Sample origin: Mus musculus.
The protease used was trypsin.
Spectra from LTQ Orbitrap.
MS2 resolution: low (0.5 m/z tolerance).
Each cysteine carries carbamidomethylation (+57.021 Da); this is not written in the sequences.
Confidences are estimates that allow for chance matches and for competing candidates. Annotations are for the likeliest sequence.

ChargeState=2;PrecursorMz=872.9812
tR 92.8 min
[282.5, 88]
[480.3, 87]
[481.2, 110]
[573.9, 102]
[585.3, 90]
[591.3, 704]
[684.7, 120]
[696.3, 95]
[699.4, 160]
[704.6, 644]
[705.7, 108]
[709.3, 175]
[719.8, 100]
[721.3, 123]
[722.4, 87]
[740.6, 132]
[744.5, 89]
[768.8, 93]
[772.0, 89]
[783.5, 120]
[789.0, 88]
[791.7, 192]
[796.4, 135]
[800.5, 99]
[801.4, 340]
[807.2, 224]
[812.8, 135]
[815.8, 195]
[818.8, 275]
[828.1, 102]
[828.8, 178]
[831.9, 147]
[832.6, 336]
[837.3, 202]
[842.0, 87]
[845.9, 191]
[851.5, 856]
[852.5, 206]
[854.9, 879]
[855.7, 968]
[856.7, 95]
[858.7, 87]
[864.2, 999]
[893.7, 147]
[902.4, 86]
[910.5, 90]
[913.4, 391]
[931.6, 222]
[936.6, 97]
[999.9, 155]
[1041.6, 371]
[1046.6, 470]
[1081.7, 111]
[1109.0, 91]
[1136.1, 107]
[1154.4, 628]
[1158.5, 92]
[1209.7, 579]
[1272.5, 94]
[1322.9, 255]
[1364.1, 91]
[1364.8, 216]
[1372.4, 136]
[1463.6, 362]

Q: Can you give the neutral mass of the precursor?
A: 1743.948 Da, calculated as (m/z − 1.00728) × 2.

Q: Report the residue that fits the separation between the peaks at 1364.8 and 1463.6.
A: That is a gap of 98.8, so it matches valine (V) (residue mass 99.1).

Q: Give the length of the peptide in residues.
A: It has 14 residues.

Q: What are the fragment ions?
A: 591.3 is y5; 704.6 is y6; 832.6 is y7; 931.6 is y8; 1046.6 is y9; 1209.7 is y10; 1322.9 is y11; 699.4 is b5; 913.4 is b7; 1041.6 is b8; 1154.4 is b9; 1364.8 is b11; 1463.6 is b12; 796.4 is b6-18; 864.2 is p-18^2; 705.7 is y6 M+1

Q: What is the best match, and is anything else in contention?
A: FQFLYDVQLPIVEK[Label:13C(6)] (99%)